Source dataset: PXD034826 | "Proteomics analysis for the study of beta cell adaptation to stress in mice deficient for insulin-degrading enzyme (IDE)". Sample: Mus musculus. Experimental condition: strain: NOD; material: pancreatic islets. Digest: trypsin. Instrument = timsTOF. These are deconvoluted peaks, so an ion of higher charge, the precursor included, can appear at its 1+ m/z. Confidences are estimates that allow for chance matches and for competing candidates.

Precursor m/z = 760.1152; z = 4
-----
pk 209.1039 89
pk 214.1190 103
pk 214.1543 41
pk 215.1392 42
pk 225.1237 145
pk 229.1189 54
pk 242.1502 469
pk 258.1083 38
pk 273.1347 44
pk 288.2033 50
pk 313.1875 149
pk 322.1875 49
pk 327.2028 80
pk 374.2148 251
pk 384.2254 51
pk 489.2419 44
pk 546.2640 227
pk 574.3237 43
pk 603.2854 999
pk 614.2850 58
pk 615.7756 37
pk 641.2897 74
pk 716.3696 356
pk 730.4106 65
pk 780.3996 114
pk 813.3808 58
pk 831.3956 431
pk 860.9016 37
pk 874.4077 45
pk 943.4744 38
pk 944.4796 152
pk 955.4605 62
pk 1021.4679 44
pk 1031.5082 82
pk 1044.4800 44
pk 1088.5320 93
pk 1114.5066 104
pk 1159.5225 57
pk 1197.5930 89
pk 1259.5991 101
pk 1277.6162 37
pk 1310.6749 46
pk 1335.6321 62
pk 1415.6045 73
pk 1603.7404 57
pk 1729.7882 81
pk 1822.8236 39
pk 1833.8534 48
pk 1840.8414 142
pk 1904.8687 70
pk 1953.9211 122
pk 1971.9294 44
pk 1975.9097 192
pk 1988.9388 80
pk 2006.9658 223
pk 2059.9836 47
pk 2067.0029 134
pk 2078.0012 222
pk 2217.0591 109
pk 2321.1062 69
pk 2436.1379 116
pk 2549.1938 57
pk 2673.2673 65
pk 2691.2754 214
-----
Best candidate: LQAALDNEAGGRPAM(cam)EPGNGSLDLGGDAAGR - very weak; alternatively LQAALD(cam)NEAGGRPAMEPGNGSLDLGGDAAGR - very weak
Precursor neutral mass: 3036.432 Da
Identified fragments for the leading candidate: 214.1543: a2 | 225.1237: b2-NH3 | 229.1189: int LD | 242.1502: b2 | 258.1083: int EAG | 313.1875: b3 | 374.2148: y4 | 384.2254: b4 | 489.2419: y5 | 546.2640: y6 | 603.2854: y7 | 716.3696: y8 | 813.3808: y9-H2O | 831.3956: y9 | 944.4796: y10 | 1031.5082: y11 | 1088.5320: y12 | 1259.5991: y14 | 1988.9388: b20-H2O | 2549.1938: b26